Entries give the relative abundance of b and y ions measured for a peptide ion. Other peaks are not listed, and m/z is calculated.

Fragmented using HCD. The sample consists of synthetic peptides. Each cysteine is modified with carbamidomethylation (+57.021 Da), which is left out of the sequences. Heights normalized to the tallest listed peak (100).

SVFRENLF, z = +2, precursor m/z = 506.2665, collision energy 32
```
166.086 : 46 <y1>
187.108 : 21 <b2>
279.170 : 5 <y2>
367.185 : 2 <b6^2>
490.277 : 5 <b4>
619.320 : 7 <b5>
678.357 : 11 <y5>
733.363 : 92 <b6>
825.425 : 100 <y6>
846.447 : 27 <b7>
924.494 : 2 <y7>
```

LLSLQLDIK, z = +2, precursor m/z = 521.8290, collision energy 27
```
147.113 : 4 <y1>
227.175 : 28 <b2>
260.197 : 9 <y2>
314.207 : 5 <b3>
375.224 : 3 <y3>
465.287 : 2 <y8^2>
488.308 : 4 <y4>
616.366 : 11 <y5>
729.451 : 8 <y6>
783.461 : 2 <b7>
816.483 : 100 <y7>
929.567 : 11 <y8>
```

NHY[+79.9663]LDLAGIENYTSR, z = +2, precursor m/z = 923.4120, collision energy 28
```
175.119 : 15 <y1>
252.109 : 100 <b2>
363.199 : 6 <y3>
495.139 : 57 <b3>
526.262 : 8 <y4>
608.223 : 29 <b4>
640.305 : 28 <y5>
723.250 : 45 <b5>
769.348 : 40 <y6>
836.334 : 24 <b6>
866.391 : 29 <y14^2>
882.432 : 11 <y7>
907.371 : 45 <b7>
939.453 : 89 <y8>
1010.490 : 81 <y9>
1077.476 : 18 <b9>
1123.574 : 49 <y10>
1238.601 : 56 <y11>
1351.685 : 57 <y12>
1594.715 : 57 <y13>
```

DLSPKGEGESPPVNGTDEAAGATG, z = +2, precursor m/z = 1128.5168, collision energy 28
```
177.087 : 29 <y2>
229.118 : 9 <b2>
316.150 : 11 <b3>
376.183 : 35 <y5>
447.220 : 20 <y6>
576.262 : 8 <y7>
727.362 : 36 <b7>
783.376 : 15 <b16^2>
784.384 : 8 <b8>
849.358 : 14 <y10>
905.411 : 20 <b18^2>
913.426 : 35 <b9>
940.929 : 38 <b19^2>
970.945 : 47 <y21^2>
976.448 : 35 <b20^2>
1000.458 : 100 <b10>
1004.958 : 26 <b21^2>
1014.461 : 20 <y22^2>
1040.477 : 45 <b22^2>
1091.001 : 21 <b23^2>
1097.511 : 12 <b11>
1159.523 : 11 <y13>
1256.575 : 95 <y14>
1293.632 : 38 <b13>
1343.607 : 9 <y15>
1407.675 : 18 <b14>
```

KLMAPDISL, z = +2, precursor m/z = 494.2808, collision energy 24
```
132.102 : 40 <y1>
219.134 : 82 <y2>
242.186 : 2 <b2>
328.675 : 2 <b6^2>
332.218 : 2 <y3>
373.227 : 10 <b3>
385.217 : 4 <b7^2>
428.733 : 20 <b8^2>
444.264 : 21 <b4>
541.317 : 1 <b5>
544.298 : 19 <y5>
615.335 : 9 <y6>
656.344 : 35 <b6>
746.375 : 1 <y7>
769.428 : 100 <b7>
856.460 : 62 <b8>
```

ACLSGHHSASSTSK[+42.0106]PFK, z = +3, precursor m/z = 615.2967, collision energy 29
```
147.113 : 7 <y1>
232.075 : 51 <b2>
391.234 : 19 <y3>
425.685 : 4 <b8^2>
609.809 : 17 <y11^2>
678.339 : 7 <y12^2>
706.849 : 12 <y13^2>
750.365 : 57 <y14^2>
806.908 : 100 <y15^2>
836.451 : 13 <y7>
886.923 : 13 <y16^2>
923.483 : 18 <y8>
994.520 : 6 <y9>
1081.552 : 17 <y10>
1218.611 : 7 <y11>
```

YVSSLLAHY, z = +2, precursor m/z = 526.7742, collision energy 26
```
182.081 : 2 <y1>
263.139 : 49 <b2>
319.140 : 16 <y2>
350.171 : 5 <b3>
390.177 : 9 <y3>
436.237 : 2 <b8^2>
503.261 : 9 <y4>
616.345 : 5 <y5>
703.377 : 9 <y6>
790.409 : 100 <y7>
889.478 : 6 <y8>
```

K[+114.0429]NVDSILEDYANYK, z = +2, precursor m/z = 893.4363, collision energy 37
```
147.113 : 55 <y1>
310.176 : 93 <y2>
357.188 : 49 <b2>
424.219 : 97 <y3>
456.257 : 54 <b3>
495.256 : 89 <y4>
571.283 : 14 <b4>
658.315 : 100 <b5>
771.400 : 34 <b6>
773.346 : 70 <y6>
902.389 : 44 <y7>
1015.473 : 60 <y8>
1128.553 : 24 <b9>
1215.589 : 22 <y10>
1330.616 : 27 <y11>
1429.685 : 9 <y12>
```

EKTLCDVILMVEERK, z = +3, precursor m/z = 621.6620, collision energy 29
```
147.113 : 1 <y1>
258.145 : 7 <b2>
303.214 : 9 <y2>
330.687 : 12 <y5^2>
359.193 : 5 <b3>
396.208 : 17 <y6^2>
423.705 : 2 <b7^2>
432.257 : 14 <y3>
452.750 : 25 <y7^2>
480.247 : 5 <b8^2>
509.292 : 10 <y8^2>
536.789 : 5 <b9^2>
558.826 : 4 <y9^2>
561.299 : 44 <y4>
616.339 : 30 <y10^2>
660.367 : 66 <y5>
696.355 : 47 <y11^2>
747.334 : 11 <b6>
752.897 : 30 <y12^2>
791.408 : 85 <y6>
803.421 : 100 <y13^2>
846.403 : 29 <b7>
858.937 : 5 <b14^2>
904.492 : 66 <y7>
959.487 : 26 <b8>
1017.576 : 20 <y8>
1072.571 : 14 <b9>
1116.645 : 2 <y9>
1203.611 : 4 <b10>
1231.672 : 5 <y10>
1391.702 : 5 <y11>
```

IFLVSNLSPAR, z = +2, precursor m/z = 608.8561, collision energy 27
```
175.119 : 2 <y1>
261.160 : 84 <b2>
343.209 : 16 <y3>
374.244 : 53 <b3>
422.238 : 2 <y8^2>
430.241 : 35 <y4>
473.312 : 10 <b4>
478.780 : 11 <y9^2>
543.325 : 13 <y5>
552.314 : 6 <y10^2>
560.344 : 2 <b5>
657.368 : 22 <y6>
674.387 : 3 <b6>
744.400 : 100 <y7>
787.471 : 5 <b7>
843.468 : 62 <y8>
874.503 : 1 <b8>
956.552 : 66 <y9>
1103.621 : 8 <y10>
```